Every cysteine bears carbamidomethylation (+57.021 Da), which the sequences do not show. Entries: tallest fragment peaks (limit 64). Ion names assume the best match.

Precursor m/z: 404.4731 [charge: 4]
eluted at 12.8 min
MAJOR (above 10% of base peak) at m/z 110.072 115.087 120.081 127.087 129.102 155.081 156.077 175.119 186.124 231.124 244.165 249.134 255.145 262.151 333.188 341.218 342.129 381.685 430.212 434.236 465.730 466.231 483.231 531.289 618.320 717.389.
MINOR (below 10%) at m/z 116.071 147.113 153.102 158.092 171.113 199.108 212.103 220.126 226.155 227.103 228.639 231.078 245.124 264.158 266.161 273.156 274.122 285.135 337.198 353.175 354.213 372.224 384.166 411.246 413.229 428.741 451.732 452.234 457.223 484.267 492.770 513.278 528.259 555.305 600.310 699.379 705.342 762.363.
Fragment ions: {"y1+": 175.12, "y2+": 262.15, "y3+": 333.19, "y4+": 434.24, "y5+": 531.29, "y6+": 618.32, "y7+": 717.39, "b2+": 266.16, "b3+": 413.23, "b4+": 484.27, "b5+": 555.31, "y1-NH3+": 158.09, "y2-NH3+": 245.12, "y5-H2O+": 513.28, "y6-H2O+": 600.31, "y7-H2O+": 699.38, "b2-NH3+": 249.13, "internal SGK-H2O": 255.15, "internal SGK": 273.16, "internal SGKV": 372.22, "immonium H": 110.07, "immonium F": 120.08}
Match: KHFAAASGKVSPTASR
Reliability: 99%
Formula: C70H115N23O21 | Precursor mass error: -0.3 ppm | Bond coverage: 11 of 15 | Observed mass: 1613.863 Da | Residues whose order the peaks leave open: K1-H2, A6-K9

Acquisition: Taxonomy: Homo sapiens. The study asks why the celiac disease associated HLA-DQ variants DQ2.5, DQ2.2 and DQ7.5 carry different disease risks by comparing the self-peptides they present. HLA-DQ molecules were affinity purified from nine EBV-transformed B-lymphoblastoid cell lines, three per DQ type, and the bound peptides were eluted. Each cell line had two biological experiments, each run in triplicate by LC-MS/MS, for label-free relative quantification and binding motif analysis. Conditions of this sample: strain: EBV-transformed B-lymphoblastoid cell line; material: cells; medium: RPMI with 10% fetal calf serum; extract: HLA-DQ bound peptides, anti-DQ affinity purification and acid elution; method: nano-LC C18, Q Exactive data-dependent acquisition, positive mode. Ions fragmented via HCD.